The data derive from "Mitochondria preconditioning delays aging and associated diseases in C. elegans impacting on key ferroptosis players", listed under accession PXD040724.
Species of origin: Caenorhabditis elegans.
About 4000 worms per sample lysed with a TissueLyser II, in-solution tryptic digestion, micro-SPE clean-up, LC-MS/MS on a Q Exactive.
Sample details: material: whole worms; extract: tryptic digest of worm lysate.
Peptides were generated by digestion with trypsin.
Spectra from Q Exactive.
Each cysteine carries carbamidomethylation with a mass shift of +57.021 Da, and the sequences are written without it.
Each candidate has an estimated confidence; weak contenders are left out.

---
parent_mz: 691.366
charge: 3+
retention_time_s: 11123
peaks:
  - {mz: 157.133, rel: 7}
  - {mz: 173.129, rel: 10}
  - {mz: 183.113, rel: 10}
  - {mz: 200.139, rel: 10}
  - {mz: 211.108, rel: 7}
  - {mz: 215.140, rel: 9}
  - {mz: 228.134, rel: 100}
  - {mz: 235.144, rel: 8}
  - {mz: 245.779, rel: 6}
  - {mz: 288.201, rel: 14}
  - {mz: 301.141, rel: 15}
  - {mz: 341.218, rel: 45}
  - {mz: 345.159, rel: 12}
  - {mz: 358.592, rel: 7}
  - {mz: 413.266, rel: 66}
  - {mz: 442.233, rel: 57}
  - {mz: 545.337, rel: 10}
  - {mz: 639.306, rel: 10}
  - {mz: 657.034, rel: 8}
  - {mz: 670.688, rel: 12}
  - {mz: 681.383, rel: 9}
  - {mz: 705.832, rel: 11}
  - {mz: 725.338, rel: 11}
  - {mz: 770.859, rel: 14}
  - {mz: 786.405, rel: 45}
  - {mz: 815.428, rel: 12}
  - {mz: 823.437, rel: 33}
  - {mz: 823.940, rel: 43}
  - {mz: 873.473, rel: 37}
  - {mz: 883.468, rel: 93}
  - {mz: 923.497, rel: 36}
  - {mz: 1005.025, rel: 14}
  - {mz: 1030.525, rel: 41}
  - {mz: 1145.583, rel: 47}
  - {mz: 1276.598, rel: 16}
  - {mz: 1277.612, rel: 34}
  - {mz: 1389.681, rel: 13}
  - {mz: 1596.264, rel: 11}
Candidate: LNLLTQLMDFPPVHMFR, good
Theoretical neutral mass: 2071.0747 Da
Bonds covered: 7 of 16
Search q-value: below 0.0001
Protein: Probable 2-oxoadipate dehydrogenase complex component E1 homolog (ogdh-2, Q23629)
Assignments:
ion	m/z
a2	200.139
b2-NH3	211.108
int LT	215.140
b2	228.134
b3	341.218
y7++	442.233
y6	786.405
y7	883.468
y8	1030.525
y10	1276.598
y11	1389.681